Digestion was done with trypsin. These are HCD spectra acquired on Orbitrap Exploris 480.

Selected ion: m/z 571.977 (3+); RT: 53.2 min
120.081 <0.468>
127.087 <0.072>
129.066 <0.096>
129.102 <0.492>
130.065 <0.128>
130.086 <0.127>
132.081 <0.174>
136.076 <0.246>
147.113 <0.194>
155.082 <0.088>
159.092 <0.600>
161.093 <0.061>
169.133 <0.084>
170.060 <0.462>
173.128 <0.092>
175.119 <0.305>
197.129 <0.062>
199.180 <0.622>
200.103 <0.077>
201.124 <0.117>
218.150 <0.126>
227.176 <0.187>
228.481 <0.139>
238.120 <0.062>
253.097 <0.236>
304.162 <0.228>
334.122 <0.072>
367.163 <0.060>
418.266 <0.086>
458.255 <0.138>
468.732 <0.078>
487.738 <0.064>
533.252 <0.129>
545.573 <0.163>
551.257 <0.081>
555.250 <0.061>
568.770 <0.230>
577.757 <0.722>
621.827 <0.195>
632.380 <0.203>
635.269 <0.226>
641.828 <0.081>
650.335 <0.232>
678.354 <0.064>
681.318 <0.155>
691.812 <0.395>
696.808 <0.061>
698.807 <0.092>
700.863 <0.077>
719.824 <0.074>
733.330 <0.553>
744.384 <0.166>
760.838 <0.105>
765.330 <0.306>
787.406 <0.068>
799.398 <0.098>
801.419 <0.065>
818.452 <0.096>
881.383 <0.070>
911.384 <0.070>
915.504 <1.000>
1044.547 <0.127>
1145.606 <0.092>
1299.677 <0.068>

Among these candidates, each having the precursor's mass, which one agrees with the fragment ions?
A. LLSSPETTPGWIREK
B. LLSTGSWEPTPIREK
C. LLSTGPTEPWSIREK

The answer is C.

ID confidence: 0.99
Labelled peaks: y1 +K at 147.113, y5 at 632.380, y6 +W at 818.452, y7 +P at 915.504, y7^2 at 458.255, y8 +E at 1044.547, y9 +T at 1145.606, y10^2 +P at 621.827, y11 +G at 1299.677, y11^2 at 650.335, y12^2 +T at 700.863, y13^2 +S at 744.384, b2 +LL at 227.176, y1-H2O at 129.102, y1-NH3 at 130.086, y6-NH3 at 801.419, y11-NH3^2 at 641.828, a2 at 199.180, Imm-W at 159.092